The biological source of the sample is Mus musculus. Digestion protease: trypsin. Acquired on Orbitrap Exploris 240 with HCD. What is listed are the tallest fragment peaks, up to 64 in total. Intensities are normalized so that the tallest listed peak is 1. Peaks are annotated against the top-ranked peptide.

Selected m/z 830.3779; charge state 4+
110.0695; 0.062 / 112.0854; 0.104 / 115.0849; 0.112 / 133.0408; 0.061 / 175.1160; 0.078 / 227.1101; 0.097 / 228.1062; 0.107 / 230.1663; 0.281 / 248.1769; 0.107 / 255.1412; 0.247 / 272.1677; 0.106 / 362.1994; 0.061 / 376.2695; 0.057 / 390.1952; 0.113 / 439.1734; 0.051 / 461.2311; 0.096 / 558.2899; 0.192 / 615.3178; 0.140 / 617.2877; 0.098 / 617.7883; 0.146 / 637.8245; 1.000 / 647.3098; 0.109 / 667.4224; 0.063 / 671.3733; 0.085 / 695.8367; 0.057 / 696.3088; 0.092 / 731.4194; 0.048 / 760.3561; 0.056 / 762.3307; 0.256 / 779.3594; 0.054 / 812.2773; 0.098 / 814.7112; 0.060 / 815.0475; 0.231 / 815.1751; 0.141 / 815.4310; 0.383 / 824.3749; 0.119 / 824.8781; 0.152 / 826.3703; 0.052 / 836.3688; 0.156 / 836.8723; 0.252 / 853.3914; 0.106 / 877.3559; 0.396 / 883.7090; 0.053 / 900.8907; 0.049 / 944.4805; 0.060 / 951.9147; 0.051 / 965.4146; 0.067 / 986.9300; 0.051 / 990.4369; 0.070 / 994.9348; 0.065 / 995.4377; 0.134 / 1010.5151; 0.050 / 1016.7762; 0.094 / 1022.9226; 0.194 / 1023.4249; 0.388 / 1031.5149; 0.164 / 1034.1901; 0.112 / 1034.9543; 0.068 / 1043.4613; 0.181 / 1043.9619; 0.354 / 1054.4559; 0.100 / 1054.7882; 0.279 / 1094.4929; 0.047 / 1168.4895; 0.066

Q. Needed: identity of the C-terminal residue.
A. Residue: arginine (R).

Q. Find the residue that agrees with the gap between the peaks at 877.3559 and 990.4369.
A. The step is 113.0810; leucine or isoleucine (L/I) has residue mass 113.0841 and matches it.

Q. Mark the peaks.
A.
y1	175.1160
y2	272.1677
y5	558.2899
y6	671.3733
y8	944.4805
y9	1031.5149
y11++	637.8245
y14++	824.3749
y17++	994.9348
y18++	1043.4613
y21+++	814.7112
b1	390.1952
b2	461.2311
b3	647.3098
b4	762.3307
b5	877.3559
b6	990.4369
b8++	617.2877
b12++	836.3688
b13++	900.8907
b14++	965.4146
b15++	1022.9226
y2-NH3	255.1412
y18-NH3++	1034.9543
a1	362.1994
internal PPED	439.1734
immonium R-NH3	112.0854
immonium C(cam)	133.0408
whole tag	230.1663
b8++ iso1	617.7883
y14++ iso1	824.8781
b12++ iso1	836.8723
y17++ iso1	995.4377
b15++ iso1	1023.4249
y18++ iso1	1043.9619

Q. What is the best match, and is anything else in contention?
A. (tmt)-C(cam)AWDDLSRPPEDEEDSRSIC(cam)LGTQPR [0.99]

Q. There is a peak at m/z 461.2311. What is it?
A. m/z 461.2311 is due to b2, that is, the first 2 residues (CA), charge 1+.

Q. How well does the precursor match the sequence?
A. Theory gives m/z 830.3884; the error is then -12.6 ppm.